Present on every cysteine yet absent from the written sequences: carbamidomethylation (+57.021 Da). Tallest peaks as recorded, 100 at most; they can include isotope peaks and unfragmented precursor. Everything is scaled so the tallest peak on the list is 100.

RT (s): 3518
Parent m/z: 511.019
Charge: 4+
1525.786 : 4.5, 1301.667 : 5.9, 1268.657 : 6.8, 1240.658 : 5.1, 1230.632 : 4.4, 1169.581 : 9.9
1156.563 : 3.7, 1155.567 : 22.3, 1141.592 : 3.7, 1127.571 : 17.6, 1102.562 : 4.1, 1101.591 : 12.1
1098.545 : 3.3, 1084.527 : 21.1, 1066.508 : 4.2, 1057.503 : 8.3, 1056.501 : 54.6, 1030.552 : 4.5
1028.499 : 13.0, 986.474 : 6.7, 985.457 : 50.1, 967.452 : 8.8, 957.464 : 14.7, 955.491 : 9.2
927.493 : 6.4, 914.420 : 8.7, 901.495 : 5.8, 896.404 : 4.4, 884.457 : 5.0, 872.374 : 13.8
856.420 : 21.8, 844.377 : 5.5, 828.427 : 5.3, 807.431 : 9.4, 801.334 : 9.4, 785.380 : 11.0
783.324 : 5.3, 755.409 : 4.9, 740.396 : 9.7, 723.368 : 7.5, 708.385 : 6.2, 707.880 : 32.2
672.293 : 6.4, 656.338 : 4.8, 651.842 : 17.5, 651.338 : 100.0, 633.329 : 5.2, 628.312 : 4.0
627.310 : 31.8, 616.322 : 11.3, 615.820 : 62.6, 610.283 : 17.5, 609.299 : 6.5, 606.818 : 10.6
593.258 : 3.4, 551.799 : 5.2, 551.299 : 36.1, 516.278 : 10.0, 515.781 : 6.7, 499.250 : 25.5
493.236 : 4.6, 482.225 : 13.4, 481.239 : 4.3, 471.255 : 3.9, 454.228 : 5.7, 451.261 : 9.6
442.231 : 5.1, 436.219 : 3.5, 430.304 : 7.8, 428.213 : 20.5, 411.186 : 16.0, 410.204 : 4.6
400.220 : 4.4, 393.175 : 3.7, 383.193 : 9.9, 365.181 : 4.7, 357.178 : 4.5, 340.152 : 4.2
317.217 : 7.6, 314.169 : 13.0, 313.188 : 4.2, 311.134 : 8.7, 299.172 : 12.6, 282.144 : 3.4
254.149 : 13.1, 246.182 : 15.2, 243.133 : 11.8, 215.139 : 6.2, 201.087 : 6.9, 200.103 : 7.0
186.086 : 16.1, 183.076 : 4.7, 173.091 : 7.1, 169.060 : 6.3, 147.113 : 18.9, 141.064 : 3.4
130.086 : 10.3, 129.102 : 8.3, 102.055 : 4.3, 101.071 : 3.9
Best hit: ANLEAQIAEAEERGELAVK, probability 99%
Share of listed intensity explained: 60%
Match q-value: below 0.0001
Fragment ions: 651.338 y12(2+); 615.820 y11(2+); 551.299 y10(2+); 707.880 y13(2+); 627.310 b6; 499.250 b5; 428.213 b4; 147.113 y1; 651.842 y12(2+)+i; 610.283 b6-NH3; 186.086 b2; 411.186 b4-NH3; 246.182 y2; 482.225 b5-NH3; 314.169 LEA internal; 299.172 b3; 1101.591 y10; 243.133 LE internal; 616.322 y11(2+)+i; 606.818 y11-H2O(2+); 130.086 y1-NH3; 740.396 b7; 451.261 y8(2+); 807.431 y15(2+); 129.102 y1-H2O; 430.304 y4; 317.217 y3; 723.368 b7-NH3; 173.091 EA-CO internal; 200.103 AQ internal; 201.087 EA internal; 515.781 y9(2+); 609.299 b6-H2O; 169.060 b2-NH3; 708.385 y13(2+)+i; 215.139 LE-CO internal; 1301.667 y12; 551.799 y10(2+)+i; 442.231 LEAQ internal; 183.076 EA-H2O internal; 410.204 b4-H2O; 357.178 NLE internal; 1030.552 y9; 1525.786 y14-NH3; 400.220 a4; 1230.632 y11; 102.055 imm(E); 481.239 b5-H2O; 313.188 AQI internal; 628.312 b6+i; 471.255 a5; 101.071 imm(Q); 282.144 b3-NH3

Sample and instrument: The sample was prepared from Cyprinus carpio. Conditions of this sample: material: skin mucus; treatment: Ichthyophthirius multifiliis exposure by cohabitation; time: 9 days post-exposure; group: exposed 9 days. For digestion, trypsin was used. Instrument = TripleTOF 5600.